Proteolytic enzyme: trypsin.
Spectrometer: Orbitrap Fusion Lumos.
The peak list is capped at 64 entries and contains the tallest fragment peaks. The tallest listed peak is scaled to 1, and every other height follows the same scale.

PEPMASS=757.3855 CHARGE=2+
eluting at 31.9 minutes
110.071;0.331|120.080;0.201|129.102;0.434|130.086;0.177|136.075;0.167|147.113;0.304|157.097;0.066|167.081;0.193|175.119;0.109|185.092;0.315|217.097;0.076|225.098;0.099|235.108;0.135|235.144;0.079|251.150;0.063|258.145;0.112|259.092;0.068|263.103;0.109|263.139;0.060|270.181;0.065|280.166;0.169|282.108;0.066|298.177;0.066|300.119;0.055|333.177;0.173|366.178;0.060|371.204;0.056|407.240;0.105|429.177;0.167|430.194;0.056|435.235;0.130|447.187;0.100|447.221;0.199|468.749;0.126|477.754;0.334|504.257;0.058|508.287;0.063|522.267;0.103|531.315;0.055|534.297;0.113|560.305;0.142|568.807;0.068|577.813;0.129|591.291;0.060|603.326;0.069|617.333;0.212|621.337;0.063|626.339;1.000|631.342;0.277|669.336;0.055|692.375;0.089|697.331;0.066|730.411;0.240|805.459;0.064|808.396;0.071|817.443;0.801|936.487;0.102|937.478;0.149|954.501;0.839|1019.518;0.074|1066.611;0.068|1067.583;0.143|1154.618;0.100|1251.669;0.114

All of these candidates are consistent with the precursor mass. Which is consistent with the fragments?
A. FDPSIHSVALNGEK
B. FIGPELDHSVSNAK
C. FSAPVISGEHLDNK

A; FDPSIHSVALNGEK.

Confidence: 99%
Marked peaks: 147.113 y1 +K | 333.177 y3 +GE | 447.221 y4 +N | 560.305 y5 +L | 631.342 y6 +A | 730.411 y7 +V | 817.443 y8 +S | 954.501 y9 +H | 477.754 y9^2 | 1067.583 y10 +I | 534.297 y10^2 | 1154.618 y11 +S | 577.813 y11^2 | 1251.669 y12 +P | 626.339 y12^2 | 263.103 b2 +FD | 447.187 b4 +PS | 697.331 b6 +IH | 129.102 y1-H2O | 130.086 y1-NH3 | 258.145 y2-H2O | 430.194 y4-NH3 | 936.487 y9-H2O | 937.478 y9-NH3 | 468.749 y9-H2O^2 | 568.807 y11-H2O^2 | 617.333 y12-H2O^2 | 429.177 b4-H2O | 235.108 a2 | 669.336 a6 | 157.097 internal PS-CO | 167.081 internal PS-H2O | 185.092 internal PS | 225.098 internal HS | 251.150 internal IH | 280.166 internal PSI-H2O | 282.108 internal DPS-H2O | 298.177 internal PSI | 300.119 internal DPS | 435.235 internal PSIH | 522.267 internal PSIHS | 621.337 internal PSIHSV | 110.071 immonium H | 120.080 immonium F